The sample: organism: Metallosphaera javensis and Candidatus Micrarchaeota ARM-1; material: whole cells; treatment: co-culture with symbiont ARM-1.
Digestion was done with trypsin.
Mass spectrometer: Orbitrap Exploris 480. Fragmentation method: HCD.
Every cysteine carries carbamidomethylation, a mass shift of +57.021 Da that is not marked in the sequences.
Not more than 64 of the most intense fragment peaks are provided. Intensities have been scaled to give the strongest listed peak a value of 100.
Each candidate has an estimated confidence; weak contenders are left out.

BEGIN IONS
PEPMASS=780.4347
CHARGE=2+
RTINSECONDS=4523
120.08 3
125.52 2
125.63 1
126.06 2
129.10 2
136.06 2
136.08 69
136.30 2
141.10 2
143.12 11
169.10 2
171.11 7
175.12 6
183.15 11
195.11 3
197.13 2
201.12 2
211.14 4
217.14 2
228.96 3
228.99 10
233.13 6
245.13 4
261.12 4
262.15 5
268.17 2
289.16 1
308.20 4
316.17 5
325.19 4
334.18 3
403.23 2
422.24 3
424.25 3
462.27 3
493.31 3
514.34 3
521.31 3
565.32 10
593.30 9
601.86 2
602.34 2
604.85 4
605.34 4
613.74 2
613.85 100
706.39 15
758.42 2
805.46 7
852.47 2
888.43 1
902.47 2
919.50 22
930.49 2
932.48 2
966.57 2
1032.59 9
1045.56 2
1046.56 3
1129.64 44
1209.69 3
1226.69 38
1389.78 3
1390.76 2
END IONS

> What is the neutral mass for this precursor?
It is 1558.855 Da, since (m/z − 1.00728) × 2 gives that value.

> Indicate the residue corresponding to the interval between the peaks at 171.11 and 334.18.
That is a gap of 163.07, so it matches tyrosine (Y) (residue mass 163.06).

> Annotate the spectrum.
175.12: y1 | 262.15: y2 | 462.27: y4 | 593.30: y5 | 706.39: y6 | 805.46: y7 | 403.23: y7^2 | 919.50: y8 | 1032.59: y9 | 1129.64: y10 | 565.32: y10^2 | 1226.69: y11 | 613.85: y11^2 | 1389.78: y12 | 171.11: b2 | 334.18: b3 | 245.13: y2-17 | 902.47: y8-17 | 1209.69: y11-17 | 604.85: y11-18^2 | 605.34: y11-17^2 | 316.17: b3-18 | 143.12: a2 | 183.15: int PI-28 | 195.11: int PP | 201.12: int SL | 211.14: int PI | 233.13: int YP-28 | 261.12: int YP | 308.20: int PPI | 325.19: int PIN | 422.24: int PPIN | 424.25: int PINV | 521.31: int PPINV | 136.08: imm(Y)

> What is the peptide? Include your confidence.
GIYPPINVLMSLSR, 99%

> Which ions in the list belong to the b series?
b2 and b3.

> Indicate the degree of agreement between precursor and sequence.
Expected m/z 780.4343; deviation +0.5 ppm.